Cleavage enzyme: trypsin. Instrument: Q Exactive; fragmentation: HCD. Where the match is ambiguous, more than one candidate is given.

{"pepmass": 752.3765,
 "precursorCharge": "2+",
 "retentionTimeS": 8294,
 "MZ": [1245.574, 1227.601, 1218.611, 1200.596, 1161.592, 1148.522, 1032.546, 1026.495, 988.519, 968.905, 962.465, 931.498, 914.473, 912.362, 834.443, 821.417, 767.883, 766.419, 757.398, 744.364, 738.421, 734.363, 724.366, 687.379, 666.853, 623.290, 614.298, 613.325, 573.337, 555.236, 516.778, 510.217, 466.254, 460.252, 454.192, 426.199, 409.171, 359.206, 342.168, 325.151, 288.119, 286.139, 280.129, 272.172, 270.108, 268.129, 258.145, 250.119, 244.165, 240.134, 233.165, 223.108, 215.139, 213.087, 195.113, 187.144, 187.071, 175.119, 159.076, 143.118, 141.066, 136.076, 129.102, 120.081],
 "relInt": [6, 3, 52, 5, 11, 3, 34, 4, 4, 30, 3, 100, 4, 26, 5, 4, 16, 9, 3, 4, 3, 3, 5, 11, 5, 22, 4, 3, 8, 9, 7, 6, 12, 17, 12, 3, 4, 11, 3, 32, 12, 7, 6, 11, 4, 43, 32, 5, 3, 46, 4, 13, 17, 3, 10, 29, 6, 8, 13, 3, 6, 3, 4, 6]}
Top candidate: E[Carbamidomethyl]VGETPFNLTSPR (fair); [Carbamidomethyl]-EVGETPFNLTSPR (speculative)
Measured neutral mass: 1502.738 Da
Interpreted peaks, assuming the first:
120.081	imm. F
159.076	a1
175.119	y1
187.071	int GE
187.144	int LT-28
215.139	int LT
258.145	a2
268.129	b2-18
270.108	int GET-18
272.172	y2
286.139	b2
288.119	int GET
325.151	b3-18
359.206	y3
454.192	b4-18
460.252	y4
466.254	y8^2
516.778	y9^2
555.236	b5-18
573.337	y5
687.379	y6
834.443	y7
914.473	y8-17
931.498	y8
1026.495	b9-18
1032.546	y9
1161.592	y10
1200.596	y11-18
1218.611	y11